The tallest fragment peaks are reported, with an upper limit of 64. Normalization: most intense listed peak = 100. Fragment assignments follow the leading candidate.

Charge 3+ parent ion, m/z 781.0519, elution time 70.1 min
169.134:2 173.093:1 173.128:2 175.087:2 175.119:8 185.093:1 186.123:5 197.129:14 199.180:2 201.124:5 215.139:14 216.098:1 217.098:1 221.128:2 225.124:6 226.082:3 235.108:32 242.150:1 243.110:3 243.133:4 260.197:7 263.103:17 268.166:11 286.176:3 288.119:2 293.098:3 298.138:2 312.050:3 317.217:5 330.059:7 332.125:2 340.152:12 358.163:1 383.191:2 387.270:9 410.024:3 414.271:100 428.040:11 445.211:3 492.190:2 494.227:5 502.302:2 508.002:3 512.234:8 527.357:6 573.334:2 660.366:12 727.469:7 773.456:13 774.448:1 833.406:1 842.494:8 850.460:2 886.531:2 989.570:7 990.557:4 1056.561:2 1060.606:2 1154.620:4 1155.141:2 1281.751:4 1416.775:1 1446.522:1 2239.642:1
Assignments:
ion	m/z
y2+	260.197
y3+	317.217
y4+	414.271
y5+	527.357
y7+	727.469
y8+	842.494
y9+	989.570
y10+	1060.606
b2+	243.133
b3+	358.163
b2-H2O+	225.124
b3-H2O+	340.152
b5-H2O+	512.234
a2+	215.139
int AT	173.093
int SL-CO	173.128
int SL	201.124
int TN	216.098
int FD-CO	235.108
int NQ	243.110
int FD	263.103
int IPG	268.166
int DAT	288.119
Top candidate: EIDATC(+57.02)TFTNQAFDSLIPGLK
Confidence: near certain
Other contenders: none
Modified residues: carbamidomethylation on C6; Formula: C103H161N25O35S; Precursor error: +1.3 ppm; Share of listed intensity explained: 63%; Bonds covered: 10 of 20; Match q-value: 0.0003; Observed mass: 2340.134 Da; Stretches of unproven order: E1-I2, A4-Q11, S15-L16, L20-K21

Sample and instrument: The proteins underwent trypsin digestion.